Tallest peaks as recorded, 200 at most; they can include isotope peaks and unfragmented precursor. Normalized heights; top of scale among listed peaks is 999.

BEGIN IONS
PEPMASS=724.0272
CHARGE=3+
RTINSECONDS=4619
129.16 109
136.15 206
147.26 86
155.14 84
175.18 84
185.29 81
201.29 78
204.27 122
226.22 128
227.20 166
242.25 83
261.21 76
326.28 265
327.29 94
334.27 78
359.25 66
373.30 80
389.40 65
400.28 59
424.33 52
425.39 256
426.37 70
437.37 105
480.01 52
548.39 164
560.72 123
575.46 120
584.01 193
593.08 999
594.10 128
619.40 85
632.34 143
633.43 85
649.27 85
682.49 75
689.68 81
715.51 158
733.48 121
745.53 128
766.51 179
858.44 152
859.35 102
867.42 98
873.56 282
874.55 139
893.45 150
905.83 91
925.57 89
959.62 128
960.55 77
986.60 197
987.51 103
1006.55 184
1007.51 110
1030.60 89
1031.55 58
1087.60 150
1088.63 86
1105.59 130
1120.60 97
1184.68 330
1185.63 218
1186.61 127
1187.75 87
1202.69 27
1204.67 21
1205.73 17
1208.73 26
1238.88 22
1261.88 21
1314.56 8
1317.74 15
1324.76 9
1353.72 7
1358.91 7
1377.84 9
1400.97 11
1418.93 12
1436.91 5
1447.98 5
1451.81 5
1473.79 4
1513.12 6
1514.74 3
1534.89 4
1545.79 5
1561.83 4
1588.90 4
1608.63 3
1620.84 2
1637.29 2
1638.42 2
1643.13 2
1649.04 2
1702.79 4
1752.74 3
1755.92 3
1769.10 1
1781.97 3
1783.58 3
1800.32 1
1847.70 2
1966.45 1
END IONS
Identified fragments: 593.08 -> y12++ | 1184.68 -> y12 | 873.56 -> b7 | 1185.63 -> y12 isotope | 136.15 -> imm Y | 986.60 -> b8 | 584.01 -> y12-H2O++ | 858.44 -> y8 | 1087.60 -> y11 | 632.34 -> b5 | 874.55 -> b7 isotope | 745.53 -> b6 | 959.62 -> y9 | 204.27 -> y2 | 129.16 -> y1-H2O | 437.37 -> b7++ | 987.51 -> b8 isotope | 859.35 -> y8 isotope | 1030.60 -> y10 | 1088.63 -> y11 isotope | 147.26 -> y1 | 649.27 -> y13++ | 373.30 -> b6++ | 960.55 -> y9 isotope | 1031.55 -> y10 isotope
Sequence: VAQWM[Oxidation]LQIPGATSYM[Oxidation]GSIGK, probability 99%
PTMs: oxidation on M5 and oxidation on M15
Elemental formula: C96H152N24O29S2
Matched intensity: 49%
Cleavages seen: 10 of 19
Precursor neutral mass: 2169.060 Da
Residues the ladder does not order: V1-M5, S13-I18

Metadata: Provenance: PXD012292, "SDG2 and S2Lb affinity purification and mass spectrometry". Origin (species): Arabidopsis thaliana. Recorded for this sample: material: seedlings; time: 10 days old. Peptides were generated by digestion with trypsin. The instrument was Orbitrap Fusion. Low-resolution MS/MS; allow 0.5 m/z on fragment masses.